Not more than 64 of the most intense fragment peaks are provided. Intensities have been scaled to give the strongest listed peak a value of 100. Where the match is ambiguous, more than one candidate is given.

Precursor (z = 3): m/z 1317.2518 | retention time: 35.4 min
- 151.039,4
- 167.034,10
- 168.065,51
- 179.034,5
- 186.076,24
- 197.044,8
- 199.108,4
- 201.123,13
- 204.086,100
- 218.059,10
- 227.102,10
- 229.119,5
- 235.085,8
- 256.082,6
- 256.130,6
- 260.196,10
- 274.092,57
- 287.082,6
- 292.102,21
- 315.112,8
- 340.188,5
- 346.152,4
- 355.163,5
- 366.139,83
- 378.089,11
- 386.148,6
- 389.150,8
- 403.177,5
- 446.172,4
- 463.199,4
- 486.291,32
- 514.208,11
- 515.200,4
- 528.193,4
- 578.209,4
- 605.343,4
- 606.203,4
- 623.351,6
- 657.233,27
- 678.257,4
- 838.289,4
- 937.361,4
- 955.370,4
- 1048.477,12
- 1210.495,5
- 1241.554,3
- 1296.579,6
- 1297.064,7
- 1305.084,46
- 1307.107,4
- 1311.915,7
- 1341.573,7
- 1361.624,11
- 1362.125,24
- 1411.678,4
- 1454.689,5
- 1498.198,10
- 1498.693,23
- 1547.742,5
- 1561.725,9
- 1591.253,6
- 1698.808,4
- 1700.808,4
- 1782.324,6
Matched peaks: 260.196 = y2 +LK | 486.291 = y4 +PE | 623.351 = y5 +H | 1561.725 = y14 | 1698.808 = y15 +H | 1048.477 = y18^2 +PWN | 1305.084 = y23^2 | 1361.624 = y24^2 +L | 1454.689 = y26^2 +SV | 1498.198 = y27^2 +S | 1547.742 = y28^2 +V | 1591.253 = y29^2 +S | 229.119 = b2 +DL | 389.150 = b3 +C[Carbamidomethyl] | 446.172 = b4 +G | 606.203 = b5 +C[Carbamidomethyl] | 955.370 = b8 +YSV | 1341.573 = b12 | 605.343 = y5-H2O | 1296.579 = y23-NH3^2 | 838.289 = b7-H2O | 937.361 = b8-H2O | 1210.495 = b11-H2O | 201.123 = a2 | 578.209 = a5 | 315.112 = PGC[Carbamidomethyl] internal | 340.188 = PEL internal | 378.089 = C[Carbamidomethyl]GC[Carbamidomethyl] internal | 386.148 = PGC[Carbamidomethyl]A internal | 514.208 = PGC[Carbamidomethyl]AQ internal | 1362.125 = y24^2+i | 1498.693 = y27^2+i
Call: DLC[Carbamidomethyl]GC[Carbamidomethyl]YSVSSVLPGC[Carbamidomethyl]AQPWNHGETFTC[Carbamidomethyl]TAAHPELK (fairly confident, 90%)
Modifications: carbamidomethylation on C3, carbamidomethylation on C5, carbamidomethylation on C15 and carbamidomethylation on C27
Chemical formula: C169H253N47O55S4
Monoisotopic mass: 3948.7328 Da
Explained intensity: 39%
Measured neutral mass: 3948.734 Da
Order not shown by the fragments: D1-L2, S10-V11, P13-Q17, P18-N20, G22-A30, P32-E33, L34-K35

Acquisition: Experimental condition: material: plasma. Digestion enzyme: trypsin. The experiment used HCD for fragmentation.